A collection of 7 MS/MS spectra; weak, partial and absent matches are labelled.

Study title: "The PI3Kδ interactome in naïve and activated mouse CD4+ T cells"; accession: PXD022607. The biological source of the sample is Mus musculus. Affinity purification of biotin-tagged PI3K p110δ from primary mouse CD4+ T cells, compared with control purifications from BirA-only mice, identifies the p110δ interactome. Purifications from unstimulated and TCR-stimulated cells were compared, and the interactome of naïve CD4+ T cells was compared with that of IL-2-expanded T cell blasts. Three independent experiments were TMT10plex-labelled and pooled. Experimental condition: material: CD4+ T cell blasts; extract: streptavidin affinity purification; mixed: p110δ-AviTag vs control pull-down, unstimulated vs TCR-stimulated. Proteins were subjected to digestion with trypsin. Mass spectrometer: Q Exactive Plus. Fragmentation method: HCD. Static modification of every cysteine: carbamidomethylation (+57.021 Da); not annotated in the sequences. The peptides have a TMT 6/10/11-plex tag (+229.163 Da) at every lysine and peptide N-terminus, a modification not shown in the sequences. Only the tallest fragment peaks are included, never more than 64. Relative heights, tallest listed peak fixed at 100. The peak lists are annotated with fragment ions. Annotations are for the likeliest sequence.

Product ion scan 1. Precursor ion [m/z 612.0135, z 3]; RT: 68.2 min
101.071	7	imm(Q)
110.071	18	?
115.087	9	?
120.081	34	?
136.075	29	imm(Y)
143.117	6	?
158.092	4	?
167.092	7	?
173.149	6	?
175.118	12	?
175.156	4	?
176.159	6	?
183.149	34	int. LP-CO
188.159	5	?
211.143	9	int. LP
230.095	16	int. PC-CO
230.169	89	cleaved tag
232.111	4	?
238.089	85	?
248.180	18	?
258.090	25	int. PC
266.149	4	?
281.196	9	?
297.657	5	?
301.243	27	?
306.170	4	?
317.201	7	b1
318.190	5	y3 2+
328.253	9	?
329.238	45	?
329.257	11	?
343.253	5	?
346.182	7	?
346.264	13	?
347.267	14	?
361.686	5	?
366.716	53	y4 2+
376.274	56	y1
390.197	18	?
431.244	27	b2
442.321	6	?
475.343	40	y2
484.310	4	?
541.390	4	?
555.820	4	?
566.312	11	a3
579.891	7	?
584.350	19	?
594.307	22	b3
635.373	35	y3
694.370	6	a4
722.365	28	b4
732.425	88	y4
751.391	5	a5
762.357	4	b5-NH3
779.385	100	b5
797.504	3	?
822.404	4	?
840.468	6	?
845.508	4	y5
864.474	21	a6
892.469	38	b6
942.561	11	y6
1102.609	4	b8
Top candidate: SNYQGLPLPCVK
Estimated confidence: 0.99
Theoretical neutral mass: 1833.0224 Da; Cleavages seen: 11 of 11

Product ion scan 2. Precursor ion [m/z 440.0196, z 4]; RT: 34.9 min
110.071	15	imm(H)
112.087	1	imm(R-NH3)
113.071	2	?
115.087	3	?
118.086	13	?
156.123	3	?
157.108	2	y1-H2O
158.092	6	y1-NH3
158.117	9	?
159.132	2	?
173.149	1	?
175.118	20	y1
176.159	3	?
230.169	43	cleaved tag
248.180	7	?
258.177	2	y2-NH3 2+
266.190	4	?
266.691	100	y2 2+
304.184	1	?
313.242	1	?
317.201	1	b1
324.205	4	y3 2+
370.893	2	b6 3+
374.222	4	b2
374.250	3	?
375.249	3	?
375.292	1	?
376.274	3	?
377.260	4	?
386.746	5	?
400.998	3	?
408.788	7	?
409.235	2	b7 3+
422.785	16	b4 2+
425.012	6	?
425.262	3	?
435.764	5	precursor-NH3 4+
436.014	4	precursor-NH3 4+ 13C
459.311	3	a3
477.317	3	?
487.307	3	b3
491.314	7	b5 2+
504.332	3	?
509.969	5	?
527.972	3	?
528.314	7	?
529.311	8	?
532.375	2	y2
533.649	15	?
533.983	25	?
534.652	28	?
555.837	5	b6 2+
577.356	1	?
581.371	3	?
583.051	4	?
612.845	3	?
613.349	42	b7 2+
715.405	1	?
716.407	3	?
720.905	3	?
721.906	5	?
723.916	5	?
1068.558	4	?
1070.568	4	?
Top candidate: SGLKHEDKR
Estimated confidence: 0.99
Theoretical neutral mass: 1756.0564 Da; Cleavages seen: 8 of 8

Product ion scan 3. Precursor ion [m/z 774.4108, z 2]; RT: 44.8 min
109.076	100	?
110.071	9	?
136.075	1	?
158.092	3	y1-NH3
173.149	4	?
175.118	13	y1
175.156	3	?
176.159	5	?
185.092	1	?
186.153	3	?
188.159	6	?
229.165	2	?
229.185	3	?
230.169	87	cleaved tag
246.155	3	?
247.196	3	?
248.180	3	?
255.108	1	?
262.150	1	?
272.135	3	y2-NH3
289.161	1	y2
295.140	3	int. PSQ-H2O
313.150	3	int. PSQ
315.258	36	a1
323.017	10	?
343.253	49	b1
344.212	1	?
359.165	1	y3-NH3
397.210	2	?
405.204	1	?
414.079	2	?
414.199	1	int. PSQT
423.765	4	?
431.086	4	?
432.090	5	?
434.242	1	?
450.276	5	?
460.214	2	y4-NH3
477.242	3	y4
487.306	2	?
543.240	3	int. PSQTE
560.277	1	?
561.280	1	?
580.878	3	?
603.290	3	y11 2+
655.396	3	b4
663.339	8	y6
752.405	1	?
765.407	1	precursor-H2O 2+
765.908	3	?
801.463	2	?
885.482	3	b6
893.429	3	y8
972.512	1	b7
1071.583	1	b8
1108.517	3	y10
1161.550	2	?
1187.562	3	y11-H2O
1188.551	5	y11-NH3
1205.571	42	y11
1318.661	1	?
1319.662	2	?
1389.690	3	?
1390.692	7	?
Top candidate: LPSQTESVTSNR
Estimated confidence: 0.99
Theoretical neutral mass: 1546.8154 Da; Cleavages seen: 8 of 11

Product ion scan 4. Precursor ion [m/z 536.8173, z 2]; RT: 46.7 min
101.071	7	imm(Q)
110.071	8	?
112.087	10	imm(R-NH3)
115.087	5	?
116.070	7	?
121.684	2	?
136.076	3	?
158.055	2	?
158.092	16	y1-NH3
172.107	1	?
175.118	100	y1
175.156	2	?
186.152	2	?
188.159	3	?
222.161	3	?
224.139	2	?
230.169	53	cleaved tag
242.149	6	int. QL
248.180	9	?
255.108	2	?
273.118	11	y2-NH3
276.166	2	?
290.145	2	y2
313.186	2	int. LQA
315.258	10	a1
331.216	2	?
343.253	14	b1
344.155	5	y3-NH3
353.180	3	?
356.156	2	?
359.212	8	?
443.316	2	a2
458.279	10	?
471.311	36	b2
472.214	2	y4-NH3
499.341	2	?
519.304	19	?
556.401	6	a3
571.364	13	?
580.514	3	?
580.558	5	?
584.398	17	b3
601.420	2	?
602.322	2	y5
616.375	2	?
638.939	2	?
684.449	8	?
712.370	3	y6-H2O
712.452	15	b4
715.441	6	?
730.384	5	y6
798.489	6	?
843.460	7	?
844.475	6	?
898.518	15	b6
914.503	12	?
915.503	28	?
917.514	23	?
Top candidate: LQLQADR
Estimated confidence: 0.80

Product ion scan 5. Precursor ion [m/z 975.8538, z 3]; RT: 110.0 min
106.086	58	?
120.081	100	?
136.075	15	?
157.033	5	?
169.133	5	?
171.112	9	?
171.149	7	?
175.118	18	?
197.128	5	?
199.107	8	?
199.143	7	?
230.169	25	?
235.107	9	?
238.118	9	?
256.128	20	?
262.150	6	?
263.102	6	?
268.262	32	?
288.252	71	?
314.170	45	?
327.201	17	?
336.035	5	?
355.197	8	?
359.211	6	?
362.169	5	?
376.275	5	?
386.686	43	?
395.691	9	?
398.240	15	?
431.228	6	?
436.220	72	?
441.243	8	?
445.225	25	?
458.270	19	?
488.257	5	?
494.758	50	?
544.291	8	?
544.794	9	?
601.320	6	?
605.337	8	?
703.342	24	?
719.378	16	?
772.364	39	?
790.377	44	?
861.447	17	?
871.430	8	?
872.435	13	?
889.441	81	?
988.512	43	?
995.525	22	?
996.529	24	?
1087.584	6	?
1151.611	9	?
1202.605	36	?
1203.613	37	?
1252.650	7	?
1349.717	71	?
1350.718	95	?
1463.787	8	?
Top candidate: not identified

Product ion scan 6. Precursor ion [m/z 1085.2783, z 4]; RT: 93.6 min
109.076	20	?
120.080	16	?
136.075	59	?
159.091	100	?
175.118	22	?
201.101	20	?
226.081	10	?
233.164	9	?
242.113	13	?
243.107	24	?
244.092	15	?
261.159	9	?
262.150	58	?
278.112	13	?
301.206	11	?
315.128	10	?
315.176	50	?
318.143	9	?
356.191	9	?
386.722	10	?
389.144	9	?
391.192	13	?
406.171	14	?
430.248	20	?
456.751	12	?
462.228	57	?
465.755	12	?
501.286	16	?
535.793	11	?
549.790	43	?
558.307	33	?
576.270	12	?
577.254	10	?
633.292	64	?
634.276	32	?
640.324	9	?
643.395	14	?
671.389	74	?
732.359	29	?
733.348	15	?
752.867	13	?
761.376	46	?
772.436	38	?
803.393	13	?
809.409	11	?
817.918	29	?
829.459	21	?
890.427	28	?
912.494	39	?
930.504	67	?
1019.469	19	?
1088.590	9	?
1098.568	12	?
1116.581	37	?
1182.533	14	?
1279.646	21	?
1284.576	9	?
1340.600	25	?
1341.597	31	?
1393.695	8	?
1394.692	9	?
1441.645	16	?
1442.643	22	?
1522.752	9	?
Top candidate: none found

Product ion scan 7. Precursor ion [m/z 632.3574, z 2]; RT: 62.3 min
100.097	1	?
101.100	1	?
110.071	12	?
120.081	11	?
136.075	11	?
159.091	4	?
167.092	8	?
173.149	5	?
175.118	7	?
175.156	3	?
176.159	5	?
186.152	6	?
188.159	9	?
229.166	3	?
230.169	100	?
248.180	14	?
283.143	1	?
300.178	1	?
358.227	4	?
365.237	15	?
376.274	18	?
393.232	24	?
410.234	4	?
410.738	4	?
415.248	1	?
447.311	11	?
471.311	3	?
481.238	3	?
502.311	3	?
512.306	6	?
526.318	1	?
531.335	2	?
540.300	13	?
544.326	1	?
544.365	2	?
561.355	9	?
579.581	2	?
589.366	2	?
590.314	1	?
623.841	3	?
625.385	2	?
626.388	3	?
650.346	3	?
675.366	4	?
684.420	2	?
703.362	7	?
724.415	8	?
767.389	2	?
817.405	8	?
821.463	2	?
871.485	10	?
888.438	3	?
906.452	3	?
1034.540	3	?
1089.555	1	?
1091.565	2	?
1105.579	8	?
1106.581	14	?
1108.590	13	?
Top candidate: no peptide assigned